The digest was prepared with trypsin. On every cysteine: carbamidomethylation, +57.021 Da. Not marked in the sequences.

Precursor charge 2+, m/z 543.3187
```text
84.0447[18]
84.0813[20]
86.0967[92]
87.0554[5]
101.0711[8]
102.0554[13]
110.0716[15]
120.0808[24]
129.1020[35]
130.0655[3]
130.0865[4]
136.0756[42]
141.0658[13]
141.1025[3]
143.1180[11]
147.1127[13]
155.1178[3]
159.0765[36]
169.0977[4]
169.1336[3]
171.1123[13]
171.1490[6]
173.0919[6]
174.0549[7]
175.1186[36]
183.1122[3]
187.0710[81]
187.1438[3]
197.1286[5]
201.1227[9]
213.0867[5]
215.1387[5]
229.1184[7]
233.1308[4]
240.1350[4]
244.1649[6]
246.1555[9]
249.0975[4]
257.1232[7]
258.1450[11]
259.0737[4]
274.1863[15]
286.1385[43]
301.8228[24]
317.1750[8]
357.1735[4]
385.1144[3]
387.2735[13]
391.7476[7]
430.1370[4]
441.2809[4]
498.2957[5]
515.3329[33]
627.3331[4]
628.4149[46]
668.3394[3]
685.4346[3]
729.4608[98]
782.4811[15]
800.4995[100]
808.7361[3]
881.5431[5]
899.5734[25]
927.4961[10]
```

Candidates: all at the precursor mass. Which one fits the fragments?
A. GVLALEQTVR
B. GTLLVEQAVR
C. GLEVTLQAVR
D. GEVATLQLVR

Candidate D: GEVATLQLVR.

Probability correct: 99%
Marked peaks: y7 (800.4995); y6 (729.4608); Imm-L/I (86.0967); b2 (187.0710); y5 (628.4149); b3 (286.1385); y1 (175.1186); a2 (159.0765); y4 (515.3329); y8 (899.5734); Imm-E-H2O (84.0447); y7-H2O (782.4811); y2 (274.1863); y3 (387.2735); int. VA (171.1123); Imm-E (102.0554); int. VA-CO (143.1180); a3 (258.1450); int. EV-CO (201.1227); Imm-Q (101.0711); int. EV (229.1184); y7-H2O(2+) (391.7476); int. AT (173.0919); int. TL-H2O (197.1286); y4-NH3 (498.2957); y8-H2O (881.5431); int. TL (215.1387); y8-H2O(2+) (441.2809); b4 (357.1735); int. TL-CO (187.1438)